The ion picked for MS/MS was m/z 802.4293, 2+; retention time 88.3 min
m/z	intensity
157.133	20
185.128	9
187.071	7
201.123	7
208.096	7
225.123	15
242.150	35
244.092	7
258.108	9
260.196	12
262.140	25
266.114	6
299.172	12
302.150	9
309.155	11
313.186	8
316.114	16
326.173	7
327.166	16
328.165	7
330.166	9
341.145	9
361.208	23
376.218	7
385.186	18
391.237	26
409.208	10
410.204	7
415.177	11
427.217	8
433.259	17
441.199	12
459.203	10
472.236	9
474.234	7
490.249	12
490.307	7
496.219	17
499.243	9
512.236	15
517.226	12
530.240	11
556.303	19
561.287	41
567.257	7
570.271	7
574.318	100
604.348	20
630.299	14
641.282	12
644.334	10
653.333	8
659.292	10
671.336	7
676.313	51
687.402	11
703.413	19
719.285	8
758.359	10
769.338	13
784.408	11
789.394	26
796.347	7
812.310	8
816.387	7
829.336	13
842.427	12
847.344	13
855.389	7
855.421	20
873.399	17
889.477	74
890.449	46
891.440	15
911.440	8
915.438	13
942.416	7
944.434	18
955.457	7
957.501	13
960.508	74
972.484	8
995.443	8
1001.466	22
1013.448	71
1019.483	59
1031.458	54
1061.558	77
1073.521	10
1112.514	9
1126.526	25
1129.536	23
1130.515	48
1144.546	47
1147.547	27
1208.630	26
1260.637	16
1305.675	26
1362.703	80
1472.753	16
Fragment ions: y2 +LK (260.196); y3 +M (391.237); y4 +V (490.307); y5 +N (604.348); y6 +V (703.413); y8 +GE (889.477); y9 +A (960.508); y10 +T (1061.558); y11 +F (1208.630); y12 +P (1305.675); y13 +G (1362.703); b2 +LQ (242.150); b3 +G (299.172); b6 +PFT (644.334); y14-H2O (1472.753); b2-NH3 (225.123); AGE internal (258.108); GPF internal (302.150); PFTAG internal (474.234)
Candidate peptides:
#1 LQGPFTAGEVNVMLK: almost certain
Mods: none
Formula: C72H118N18O21S
Calculated monoisotopic mass: 1602.8440 Da
Precursor error: +0.1 ppm
Intensity explained: 28%
Likely co-fragmented peptide: AIQDSKDDASIIQETIDAEVDK (3+, m/z 802.06): b2 (185.128); y2 (262.140); b3 (313.186); y3 (361.208); y4 (490.249); y5 (561.287); y6 (676.313); y7 (789.394); y8 (890.449); b9 (944.434); y9 (1019.483); b10 (1031.458); b11 (1144.546); y10 (1147.547)

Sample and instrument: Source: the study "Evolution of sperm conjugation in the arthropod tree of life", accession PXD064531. The sample: organism: Cuerna striata; material: spermatostyles (pooled from several males); extract: SDS-PAGE gel slice, in-gel tryptic digest; fraction: gel slice 3. Cleavage enzyme: trypsin. Acquisition was done on Orbitrap Fusion Lumos.